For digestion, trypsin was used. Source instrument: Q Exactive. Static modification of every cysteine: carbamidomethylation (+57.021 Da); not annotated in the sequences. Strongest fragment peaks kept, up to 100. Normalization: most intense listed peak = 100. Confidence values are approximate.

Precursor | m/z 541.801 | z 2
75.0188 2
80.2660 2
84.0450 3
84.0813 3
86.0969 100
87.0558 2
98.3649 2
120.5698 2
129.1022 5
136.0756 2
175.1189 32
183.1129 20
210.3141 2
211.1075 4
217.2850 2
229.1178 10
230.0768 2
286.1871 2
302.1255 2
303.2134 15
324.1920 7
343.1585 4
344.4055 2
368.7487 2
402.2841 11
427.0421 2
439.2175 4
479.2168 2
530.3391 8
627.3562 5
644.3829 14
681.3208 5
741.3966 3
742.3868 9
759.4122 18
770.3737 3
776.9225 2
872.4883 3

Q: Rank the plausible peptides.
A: [Gln->pyro-Glu]-QVLDNQVKR
P(correct): 0.99

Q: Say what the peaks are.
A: 175.1189: y1; 303.2134: y2; 402.2841: y3; 530.3391: y4; 644.3829: y5; 759.4122: y6; 872.4883: y7; 211.1075: b2; 324.1920: b3; 439.2175: b4; 681.3208: b6; 286.1871: y2-17; 627.3562: y5-17; 741.3966: y6-18; 742.3868: y6-17; 84.0450: a1; 183.1129: a2; 229.1178: int. LD; 230.0768: int. DN; 343.1585: int. LDN; 84.0813: imm. K-17; 86.0969: imm. L/I; 87.0558: imm. N

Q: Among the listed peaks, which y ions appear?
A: y1, y2, y3, y4, y5, y6 and y7.

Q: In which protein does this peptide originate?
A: Uncharacterized protein (LtaPh_0700700, A0A640K9E5, Leishmania tarentolae), residues 182 to 190.